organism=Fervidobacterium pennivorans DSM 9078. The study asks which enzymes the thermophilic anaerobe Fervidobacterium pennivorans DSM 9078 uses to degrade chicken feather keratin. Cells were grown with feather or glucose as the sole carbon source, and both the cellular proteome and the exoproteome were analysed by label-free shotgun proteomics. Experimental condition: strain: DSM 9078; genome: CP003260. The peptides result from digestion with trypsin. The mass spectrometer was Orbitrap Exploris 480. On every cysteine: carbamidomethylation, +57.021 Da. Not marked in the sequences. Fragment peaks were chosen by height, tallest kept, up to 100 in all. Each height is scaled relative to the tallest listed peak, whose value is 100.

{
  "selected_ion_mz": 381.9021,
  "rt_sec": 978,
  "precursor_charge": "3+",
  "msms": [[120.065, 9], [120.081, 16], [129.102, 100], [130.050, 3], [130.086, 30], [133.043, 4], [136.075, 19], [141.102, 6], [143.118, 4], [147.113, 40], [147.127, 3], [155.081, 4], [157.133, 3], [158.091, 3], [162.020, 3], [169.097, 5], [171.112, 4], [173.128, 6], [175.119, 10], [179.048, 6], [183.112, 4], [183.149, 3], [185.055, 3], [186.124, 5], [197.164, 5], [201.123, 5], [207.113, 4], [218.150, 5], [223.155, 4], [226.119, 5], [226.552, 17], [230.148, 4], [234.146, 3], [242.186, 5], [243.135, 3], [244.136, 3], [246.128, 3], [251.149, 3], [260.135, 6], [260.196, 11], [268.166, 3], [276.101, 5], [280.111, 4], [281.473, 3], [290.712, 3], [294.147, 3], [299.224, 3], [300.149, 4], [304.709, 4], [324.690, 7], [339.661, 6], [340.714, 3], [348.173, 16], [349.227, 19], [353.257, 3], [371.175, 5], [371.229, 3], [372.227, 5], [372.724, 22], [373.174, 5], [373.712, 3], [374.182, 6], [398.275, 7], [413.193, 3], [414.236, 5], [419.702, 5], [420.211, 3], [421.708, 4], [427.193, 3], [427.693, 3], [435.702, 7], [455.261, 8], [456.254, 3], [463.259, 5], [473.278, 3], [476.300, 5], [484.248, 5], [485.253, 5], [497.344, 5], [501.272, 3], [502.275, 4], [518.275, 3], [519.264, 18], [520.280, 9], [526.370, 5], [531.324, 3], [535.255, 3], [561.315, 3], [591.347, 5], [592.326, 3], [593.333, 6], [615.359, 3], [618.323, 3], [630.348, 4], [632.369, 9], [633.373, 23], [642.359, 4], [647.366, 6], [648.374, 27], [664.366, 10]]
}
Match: KGVIKVPQM[Oxidation]K, probability 99%
Modifications: oxidation on M9 | Chemical formula: C51H94N14O13S | Monoisotopic mass: 1142.6846 Da | Explained intensity: 33% | Bond coverage: 6 of 9 | Measured neutral mass: 1142.684 Da | Stretches of unproven order: K1-G2, V3-I4, P7-Q8
Fragment ions: 129.102 y1-H2O; 130.086 y1-NH3; 147.113 y1; 169.097 b2-NH3; 186.124 b2; 230.148 y2-CH4SO; 260.135 y4^2; 268.166 b3-NH3; 294.147 y2; 304.709 b6-NH3^2; 373.712 y6^2; 398.275 b4; 455.261 y4-CH4SO; 519.264 y4; 526.370 b5; 618.323 y5